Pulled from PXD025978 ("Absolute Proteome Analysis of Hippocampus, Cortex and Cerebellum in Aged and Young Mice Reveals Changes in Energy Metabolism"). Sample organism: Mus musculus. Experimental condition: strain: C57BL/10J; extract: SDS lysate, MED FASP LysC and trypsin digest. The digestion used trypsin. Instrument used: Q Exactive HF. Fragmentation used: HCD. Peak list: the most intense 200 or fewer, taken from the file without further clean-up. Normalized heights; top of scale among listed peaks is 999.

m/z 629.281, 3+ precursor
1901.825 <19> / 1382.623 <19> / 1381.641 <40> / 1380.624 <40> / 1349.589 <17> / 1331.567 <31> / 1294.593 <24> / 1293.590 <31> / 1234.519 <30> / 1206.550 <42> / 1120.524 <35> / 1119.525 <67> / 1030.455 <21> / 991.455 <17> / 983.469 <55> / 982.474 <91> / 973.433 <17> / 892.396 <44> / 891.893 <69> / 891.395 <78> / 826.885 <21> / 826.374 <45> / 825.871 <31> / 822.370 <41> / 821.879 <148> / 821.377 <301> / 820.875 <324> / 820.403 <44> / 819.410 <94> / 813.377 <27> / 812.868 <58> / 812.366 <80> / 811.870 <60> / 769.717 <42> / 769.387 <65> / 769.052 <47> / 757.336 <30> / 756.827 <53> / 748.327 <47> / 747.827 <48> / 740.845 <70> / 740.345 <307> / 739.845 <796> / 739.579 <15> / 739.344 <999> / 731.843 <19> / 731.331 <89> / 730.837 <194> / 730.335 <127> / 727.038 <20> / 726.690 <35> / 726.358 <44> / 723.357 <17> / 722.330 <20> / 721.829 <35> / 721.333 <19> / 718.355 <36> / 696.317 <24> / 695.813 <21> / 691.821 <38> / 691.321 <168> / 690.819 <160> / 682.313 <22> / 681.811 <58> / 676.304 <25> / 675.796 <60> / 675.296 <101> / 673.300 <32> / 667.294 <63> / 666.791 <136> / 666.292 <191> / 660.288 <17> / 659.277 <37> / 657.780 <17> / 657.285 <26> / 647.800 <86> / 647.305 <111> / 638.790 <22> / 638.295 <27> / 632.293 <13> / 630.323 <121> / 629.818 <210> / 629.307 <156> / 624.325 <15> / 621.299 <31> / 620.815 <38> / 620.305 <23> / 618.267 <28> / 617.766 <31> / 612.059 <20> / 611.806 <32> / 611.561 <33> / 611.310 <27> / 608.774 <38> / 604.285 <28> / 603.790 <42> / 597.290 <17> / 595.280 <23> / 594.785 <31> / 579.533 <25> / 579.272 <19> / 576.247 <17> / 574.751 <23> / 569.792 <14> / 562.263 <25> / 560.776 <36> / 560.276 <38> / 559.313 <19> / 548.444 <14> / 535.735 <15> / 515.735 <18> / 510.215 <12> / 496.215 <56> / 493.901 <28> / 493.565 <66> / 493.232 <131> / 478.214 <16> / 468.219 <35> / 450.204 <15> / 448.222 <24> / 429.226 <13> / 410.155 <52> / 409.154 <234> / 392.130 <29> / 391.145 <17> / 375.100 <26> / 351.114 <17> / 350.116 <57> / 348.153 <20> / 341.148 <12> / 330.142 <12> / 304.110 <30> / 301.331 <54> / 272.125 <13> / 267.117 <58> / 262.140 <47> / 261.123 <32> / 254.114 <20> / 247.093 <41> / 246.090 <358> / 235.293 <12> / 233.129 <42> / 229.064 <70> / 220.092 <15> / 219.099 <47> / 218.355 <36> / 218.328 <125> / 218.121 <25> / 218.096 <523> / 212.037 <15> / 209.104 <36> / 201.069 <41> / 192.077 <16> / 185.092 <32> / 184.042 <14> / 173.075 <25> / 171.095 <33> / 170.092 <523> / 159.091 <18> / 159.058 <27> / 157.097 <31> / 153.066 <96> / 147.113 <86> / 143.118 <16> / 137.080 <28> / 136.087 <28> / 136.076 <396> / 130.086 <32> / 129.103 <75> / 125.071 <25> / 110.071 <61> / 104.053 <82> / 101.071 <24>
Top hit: NMYPSSSHYTRNWDK - 99%
Modifications: none
Formula: C82H116N24O26S
Monoisotopic mass: 1884.8213 Da
Share of listed intensity explained: 62%
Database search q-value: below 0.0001
Stretches of unproven order: N1-M2
Marked peaks:
- 104.053: imm(M)
- 110.071: imm(H)
- 129.103: y1-H2O
- 130.086: y1-NH3
- 136.076: imm(Y)
- 137.080: imm(Y)+i
- 147.113: y1
- 157.097: internal PS-CO
- 159.091: imm(W)
- 185.092: internal PS
- 218.096: a2
- 229.064: b2-NH3
- 233.129: internal YP-CO
- 246.090: b2
- 247.093: b2+i
- 254.114: internal PSS-H2O
- 261.123: internal YP
- 262.140: y2
- 272.125: internal PSS
- 330.142: internal YPS-H2O
- 348.153: internal YPS
- 391.145: b3-H2O
- 392.130: b3-NH3
- 409.154: b3
- 410.155: b3+i
- 448.222: y3
- 493.232: y12³⁺
- 493.565: y12³⁺+i
- 493.901: y12³⁺+2i
- 496.215: internal PSSSH
- 560.276: y8²⁺
- 560.776: y8²⁺+i
- 562.263: y4
- 594.785: y9-H2O²⁺
- 603.790: y9²⁺
- 638.295: y10-H2O²⁺
- 647.305: y10²⁺
- 659.277: internal PSSSHY
- 681.811: y11-H2O²⁺
- 682.313: y11-H2O²⁺+i
- 690.819: y11²⁺
- 691.321: y11²⁺+i
- 691.821: y11²⁺+2i
- 718.355: y5
- 730.335: y12-H2O²⁺
- 730.837: y12-NH3²⁺
- 739.344: y12²⁺
- 739.845: y12²⁺+i
- 740.345: y12²⁺+2i
- 740.845: y12²⁺+3i
- 811.870: y13-H2O²⁺
- 812.366: y13-NH3²⁺
- 812.868: y13-NH3²⁺+i
- 813.377: y13-NH3²⁺+2i
- 819.410: y6
- 820.875: y13²⁺
- 821.377: y13²⁺+i
- 821.879: y13²⁺+2i
- 982.474: y7
- 983.469: y7+i
- 1119.525: y8
- 1120.524: y8+i
- 1206.550: y9
- 1293.590: y10
- 1294.593: y10+i
- 1380.624: y11